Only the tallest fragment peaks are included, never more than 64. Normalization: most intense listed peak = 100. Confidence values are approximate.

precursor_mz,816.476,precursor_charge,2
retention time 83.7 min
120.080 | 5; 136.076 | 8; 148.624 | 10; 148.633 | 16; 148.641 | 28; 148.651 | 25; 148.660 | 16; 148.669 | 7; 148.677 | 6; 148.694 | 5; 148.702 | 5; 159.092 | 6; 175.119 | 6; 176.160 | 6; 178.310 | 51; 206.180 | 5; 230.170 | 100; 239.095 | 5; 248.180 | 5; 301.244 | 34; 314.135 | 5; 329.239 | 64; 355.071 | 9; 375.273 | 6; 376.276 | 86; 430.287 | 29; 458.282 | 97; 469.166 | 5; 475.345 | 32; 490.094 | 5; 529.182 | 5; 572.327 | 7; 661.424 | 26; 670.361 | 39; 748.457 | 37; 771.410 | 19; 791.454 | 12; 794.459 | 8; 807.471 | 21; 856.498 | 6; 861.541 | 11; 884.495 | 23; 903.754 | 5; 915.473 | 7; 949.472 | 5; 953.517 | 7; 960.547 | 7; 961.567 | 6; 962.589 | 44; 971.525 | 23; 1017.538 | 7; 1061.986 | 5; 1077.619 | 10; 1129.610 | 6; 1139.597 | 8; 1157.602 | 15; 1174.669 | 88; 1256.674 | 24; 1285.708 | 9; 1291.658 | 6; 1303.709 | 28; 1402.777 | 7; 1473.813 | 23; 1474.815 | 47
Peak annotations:
mz,ion
376.276,y1+ +K[TMT6plex]
475.345,y2+ +V
661.424,y3+ +W
748.457,y4+ +S
861.541,y5+ +L
962.589,y6+ +T
1077.619,y7+ +D
1174.669,y8+ +P
1303.709,y9+ +E
329.239,b1+ +[TMT6plex]-V
458.282,b2+ +E
670.361,b4+ +PD
771.410,b5+ +T
884.495,b6+ +L
971.525,b7+ +S
1157.602,b8+ +W
1256.674,b9+ +V
1285.708,y9-H2O+
953.517,b7-H2O+
1139.597,b8-H2O+
301.244,a1+
430.287,a2+
856.498,a6+
1129.610,a8+
807.471,parent-H2O++
314.135,int PDT
159.092,immonium W
230.170,tag ion
Sequence: [TMT6plex]-VEPDTLSWVK[TMT6plex], 0.99
Elemental formula: C70[13C]8H124N14[15N]2O21; Calculated monoisotopic mass: 1630.9336 Da; Matched intensity: 69%; Backbone bonds with an ion: 9 of 9; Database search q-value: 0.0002

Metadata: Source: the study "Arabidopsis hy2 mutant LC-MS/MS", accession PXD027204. The sample was obtained from Arabidopsis thaliana. Experimental condition: strain: Col-4; material: seedlings; genotype: wild type; medium: half-strength Murashige and Skoog, 1% sucrose, agar; fraction: 5. The digesting enzyme was trypsin. MS2 spectra: HCD, acquired on Orbitrap Fusion Lumos.